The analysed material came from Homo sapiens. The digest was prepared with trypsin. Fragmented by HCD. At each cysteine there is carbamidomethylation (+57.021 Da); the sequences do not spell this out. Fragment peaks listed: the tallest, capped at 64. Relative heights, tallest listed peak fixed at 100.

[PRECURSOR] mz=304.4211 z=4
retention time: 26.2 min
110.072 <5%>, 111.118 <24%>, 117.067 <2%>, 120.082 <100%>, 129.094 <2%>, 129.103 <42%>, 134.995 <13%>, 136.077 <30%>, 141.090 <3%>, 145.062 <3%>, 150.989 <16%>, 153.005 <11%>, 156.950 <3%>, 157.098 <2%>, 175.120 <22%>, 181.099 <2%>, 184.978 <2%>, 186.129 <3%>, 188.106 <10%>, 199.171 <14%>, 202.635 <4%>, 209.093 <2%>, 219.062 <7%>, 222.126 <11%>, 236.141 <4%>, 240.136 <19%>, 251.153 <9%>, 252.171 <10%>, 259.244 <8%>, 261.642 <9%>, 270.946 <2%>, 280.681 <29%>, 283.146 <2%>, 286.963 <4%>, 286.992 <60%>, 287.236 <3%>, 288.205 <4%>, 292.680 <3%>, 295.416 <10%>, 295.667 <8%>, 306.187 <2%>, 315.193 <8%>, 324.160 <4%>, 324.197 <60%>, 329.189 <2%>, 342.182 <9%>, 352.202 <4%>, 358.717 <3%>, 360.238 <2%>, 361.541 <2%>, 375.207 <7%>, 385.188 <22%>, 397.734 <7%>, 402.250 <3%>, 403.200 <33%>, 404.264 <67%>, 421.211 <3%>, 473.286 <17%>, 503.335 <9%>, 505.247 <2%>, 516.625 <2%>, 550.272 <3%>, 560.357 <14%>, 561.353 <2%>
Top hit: EKYFSGVTKR (99%)
Formula: C55H87N15O16; Theoretical neutral mass: 1213.6455 Da; Mass error: +8.0 ppm; Share of listed intensity explained: 58%; Protein match: tRNA (guanine(10)-N(2))-methyltransferase TRMT11 (TRMT11, Q7Z4G4); Protein positions: 444-453; Order not shown by the fragments: E1-Y3, T8-K9
Peak assignments:
int. SG-CO 117.067
immonium F 120.082
int. GV-CO 129.103
immonium Y 136.077
int. SG 145.062
int. GV 157.098
y1 175.120
y3^2 202.635
b2-H2O 240.136
y4^2 252.171
y5^2 280.681
y6-H2O^2 315.193
y6^2 324.197
y7^2 397.734
b3-H2O 403.200
y3 404.264
b3 421.211
y4 503.335
b4-H2O 550.272
y5 560.357